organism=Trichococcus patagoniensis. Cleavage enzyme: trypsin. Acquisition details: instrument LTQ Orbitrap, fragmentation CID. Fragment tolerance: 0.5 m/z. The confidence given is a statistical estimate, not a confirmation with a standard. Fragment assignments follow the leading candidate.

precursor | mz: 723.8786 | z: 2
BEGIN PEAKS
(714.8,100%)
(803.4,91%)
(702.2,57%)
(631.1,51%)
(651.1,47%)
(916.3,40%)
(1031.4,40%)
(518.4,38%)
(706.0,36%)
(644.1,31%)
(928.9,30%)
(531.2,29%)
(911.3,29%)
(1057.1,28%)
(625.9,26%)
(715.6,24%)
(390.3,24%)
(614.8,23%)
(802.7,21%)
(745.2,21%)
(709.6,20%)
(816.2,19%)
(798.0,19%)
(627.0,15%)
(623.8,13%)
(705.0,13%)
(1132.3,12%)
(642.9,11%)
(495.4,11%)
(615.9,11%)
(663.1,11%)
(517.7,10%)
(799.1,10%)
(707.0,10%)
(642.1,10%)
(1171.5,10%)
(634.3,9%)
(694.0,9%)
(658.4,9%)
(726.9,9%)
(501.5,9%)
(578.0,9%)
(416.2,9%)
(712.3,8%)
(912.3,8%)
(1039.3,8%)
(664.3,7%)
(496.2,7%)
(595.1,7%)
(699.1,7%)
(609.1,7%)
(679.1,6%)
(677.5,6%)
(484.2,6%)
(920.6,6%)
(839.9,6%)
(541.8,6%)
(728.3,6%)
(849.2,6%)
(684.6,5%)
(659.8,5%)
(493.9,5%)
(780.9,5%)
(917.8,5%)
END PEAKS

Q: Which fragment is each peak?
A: 390.3 [y3]; 631.1 [y5]; 702.2 [y6]; 803.4 [y7]; 916.3 [y8]; 1031.4 [y9]; 1132.3 [y10]; 623.8 [y11++]; 416.2 [b4]; 531.2 [b5]; 644.1 [b6]; 745.2 [b7]; 816.2 [b8]; 1171.5 [b11]; 728.3 [b7-NH3]; 911.3 [b9-H2O]; 1039.3 [b10-H2O]; 714.8 [parent-H2O++]

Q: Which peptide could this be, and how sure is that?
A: {"LSNTDITALQNEK": 0.99}